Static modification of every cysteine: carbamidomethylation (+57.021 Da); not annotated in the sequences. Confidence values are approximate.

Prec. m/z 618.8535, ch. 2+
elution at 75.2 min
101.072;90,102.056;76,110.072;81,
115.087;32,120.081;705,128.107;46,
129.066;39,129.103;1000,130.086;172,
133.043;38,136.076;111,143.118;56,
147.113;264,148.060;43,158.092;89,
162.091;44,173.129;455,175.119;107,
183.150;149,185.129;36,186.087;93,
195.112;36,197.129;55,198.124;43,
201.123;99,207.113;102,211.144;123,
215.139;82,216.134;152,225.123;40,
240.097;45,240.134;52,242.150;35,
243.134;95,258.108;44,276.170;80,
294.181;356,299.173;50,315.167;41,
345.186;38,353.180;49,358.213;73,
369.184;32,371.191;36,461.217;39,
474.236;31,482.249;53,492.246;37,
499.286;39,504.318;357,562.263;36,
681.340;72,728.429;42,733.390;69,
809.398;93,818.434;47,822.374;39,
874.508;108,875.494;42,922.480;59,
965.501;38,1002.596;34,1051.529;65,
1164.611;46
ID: FSKEQLPIFK
Est. probability: 99%
Mods: none
Elemental formula: C60H93N13O15
Theoretical neutral mass: 1235.6914 Da
Explained intensity: 54%
Bond coverage: 6 of 9
Ion assignments:
101.072  immonium Q
102.056  immonium E
120.081  immonium F
129.103  y1-H2O+
130.086  y1-NH3+
147.113  y1+
207.113  a2+
276.170  y2-H2O+
294.181  y2+
353.180  int. EQL-H2O
358.213  int. PIF
371.191  int. EQL
474.236  b4-H2O+
492.246  b4+
499.286  int. KEQL
504.318  y4+
728.429  y6-NH3+
733.390  b6+
874.508  y7+
1002.596  y8+

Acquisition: Material from Homo sapiens was analysed. Recorded for this sample: material: peripheral blood mononuclear cells; treatment: inflammatory stimulation; extract: nuclear proteins; method: Q Exactive LC-MS/MS. Enzymatic digestion was performed using trypsin. The method of fragmentation was HCD.